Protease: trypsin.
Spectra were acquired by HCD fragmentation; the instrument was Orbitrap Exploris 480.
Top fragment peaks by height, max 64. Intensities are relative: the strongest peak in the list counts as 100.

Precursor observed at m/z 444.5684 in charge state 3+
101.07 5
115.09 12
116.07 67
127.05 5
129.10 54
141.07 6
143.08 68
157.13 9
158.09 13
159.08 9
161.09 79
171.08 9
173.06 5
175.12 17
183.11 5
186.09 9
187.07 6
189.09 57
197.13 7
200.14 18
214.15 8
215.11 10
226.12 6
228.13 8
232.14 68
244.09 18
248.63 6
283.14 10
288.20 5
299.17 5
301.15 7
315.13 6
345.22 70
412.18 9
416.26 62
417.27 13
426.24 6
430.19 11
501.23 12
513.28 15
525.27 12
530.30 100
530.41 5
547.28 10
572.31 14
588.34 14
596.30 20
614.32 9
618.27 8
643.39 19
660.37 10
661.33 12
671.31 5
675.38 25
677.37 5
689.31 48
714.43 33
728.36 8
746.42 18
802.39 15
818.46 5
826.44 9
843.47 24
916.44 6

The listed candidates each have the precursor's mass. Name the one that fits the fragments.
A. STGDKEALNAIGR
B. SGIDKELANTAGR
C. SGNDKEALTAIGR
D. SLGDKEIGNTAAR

The answer is A, STGDKEALNAIGR. A count of matched b and y ions gives 14 for A, 2 for B, 5 for C and 1 for D.

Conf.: almost certain, 99%
What each peak is: 141.07 [internal TG-18] | 158.09 [y1-17] | 159.08 [internal TG] | 161.09 [a2] | 171.08 [b2-18] | 173.06 [internal GD] | 175.12 [y1] | 186.09 [internal NA] | 189.09 [b2] | 200.14 [internal LN-28] | 215.11 [y2-17] | 228.13 [internal LN] | 232.14 [y2] | 299.17 [internal ALN] | 301.15 [internal GDK] | 345.22 [y3] | 416.26 [y4] | 430.19 [internal GDKE] | 513.28 [y5-17] | 530.30 [y5] | 572.31 [y11^2] | 614.32 [y12-17^2] | 618.27 [b6] | 643.39 [y6] | 671.31 [b7-18] | 689.31 [b7] | 714.43 [y7] | 802.39 [b8] | 826.44 [y8-17] | 843.47 [y8] | 916.44 [b9]